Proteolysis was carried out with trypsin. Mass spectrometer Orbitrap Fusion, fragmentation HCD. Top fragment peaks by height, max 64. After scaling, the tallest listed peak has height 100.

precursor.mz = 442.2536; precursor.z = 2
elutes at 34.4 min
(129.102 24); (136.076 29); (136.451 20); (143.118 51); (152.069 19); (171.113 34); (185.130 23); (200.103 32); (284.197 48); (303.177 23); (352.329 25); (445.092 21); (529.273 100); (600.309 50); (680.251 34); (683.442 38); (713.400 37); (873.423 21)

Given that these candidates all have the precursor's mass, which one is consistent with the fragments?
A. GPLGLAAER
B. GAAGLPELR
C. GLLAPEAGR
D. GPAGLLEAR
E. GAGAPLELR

GLLAPEAGR, candidate C. Matched fragment ions of the b and y series: 0 for A, 1 for B, 6 for C, 0 for D and 0 for E.

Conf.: 99%
Annotation:
mz,ion
143.118,a(2)+
171.113,b(2)+
185.130,int(LA)
284.197,b(3)+
303.177,y(3)+
529.273,y(5)+
600.309,y(6)+
713.400,y(7)+